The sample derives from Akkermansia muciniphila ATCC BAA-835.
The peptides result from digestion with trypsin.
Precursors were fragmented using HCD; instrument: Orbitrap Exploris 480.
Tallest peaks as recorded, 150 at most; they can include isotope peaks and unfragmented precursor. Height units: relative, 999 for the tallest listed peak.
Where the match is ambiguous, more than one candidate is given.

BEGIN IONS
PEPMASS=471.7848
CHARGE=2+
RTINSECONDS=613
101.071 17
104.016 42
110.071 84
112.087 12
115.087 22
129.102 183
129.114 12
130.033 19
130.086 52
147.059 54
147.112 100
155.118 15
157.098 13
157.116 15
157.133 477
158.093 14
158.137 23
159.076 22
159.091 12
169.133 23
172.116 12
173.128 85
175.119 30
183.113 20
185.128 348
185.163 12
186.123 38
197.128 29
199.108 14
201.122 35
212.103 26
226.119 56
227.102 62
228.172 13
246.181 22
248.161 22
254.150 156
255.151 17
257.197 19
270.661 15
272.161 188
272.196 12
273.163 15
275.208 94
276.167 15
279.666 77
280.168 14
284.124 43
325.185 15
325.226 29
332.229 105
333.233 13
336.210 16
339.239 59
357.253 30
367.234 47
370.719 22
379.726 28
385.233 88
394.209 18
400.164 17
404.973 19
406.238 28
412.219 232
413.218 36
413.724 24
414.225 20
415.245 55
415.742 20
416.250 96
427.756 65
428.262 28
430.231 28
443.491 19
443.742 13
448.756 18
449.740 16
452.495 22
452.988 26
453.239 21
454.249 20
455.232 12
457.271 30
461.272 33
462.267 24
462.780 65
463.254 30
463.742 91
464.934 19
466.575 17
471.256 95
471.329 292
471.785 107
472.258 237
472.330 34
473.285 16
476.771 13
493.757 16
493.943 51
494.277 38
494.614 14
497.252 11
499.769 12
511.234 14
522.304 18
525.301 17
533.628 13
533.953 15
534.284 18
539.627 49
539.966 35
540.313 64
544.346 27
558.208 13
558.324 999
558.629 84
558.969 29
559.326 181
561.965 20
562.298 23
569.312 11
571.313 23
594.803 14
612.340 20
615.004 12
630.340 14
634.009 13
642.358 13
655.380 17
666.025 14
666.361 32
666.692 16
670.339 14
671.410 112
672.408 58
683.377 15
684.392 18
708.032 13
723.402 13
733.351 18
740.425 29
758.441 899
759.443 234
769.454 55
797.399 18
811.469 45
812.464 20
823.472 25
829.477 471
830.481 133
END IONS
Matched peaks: 129.10 is y1-H2O; 130.09 is y1-NH3; 147.11 is y1; 157.13 is a2; 158.14 is a2 iso1; 159.08 is int. AS; 173.13 is int. SL-CO; 183.11 is int. SL-H2O; 185.13 is b2; 186.12 is int. GK; 199.11 is int. PE-CO; 201.12 is int. SL; 227.10 is int. PE; 254.15 is b3-H2O; 255.15 is b3-H2O iso1; 257.20 is y2-H2O; 270.66 is y5-H2O^2; 272.16 is b3; 273.16 is b3 iso1; 275.21 is y2; 279.67 is y5^2; 280.17 is y5^2 iso1; 284.12 is int. PEG; 332.23 is y3; 333.23 is y3 iso1; 336.21 is y6^2; 367.23 is b4-H2O; 370.72 is y7-H2O^2; 379.73 is y7^2; 406.24 is y8-H2O^2; 412.22 is int. PEGK; 415.25 is y8^2; 461.27 is y4; 462.78 is prec-H2O^2; 471.79 is prec^2; 540.31 is y5-H2O; 558.32 is y5; 559.33 is y5 iso1; 671.41 is y6; 672.41 is y6 iso1; 740.43 is y7-H2O; 758.44 is y7; 759.44 is y7 iso1; 811.47 is y8-H2O; 829.48 is y8; 830.48 is y8 iso1
Call: LASLPEGKK
Est. probability: 99%
Runners-up: -
Modified residues: none; Mass error: +0.5 ppm; Intensity explained: 66%; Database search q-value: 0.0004; Protein match: HlyD family efflux transporter periplasmic adaptor subunit (Amuc_0359, B2UMZ2); Order not shown by the fragments: none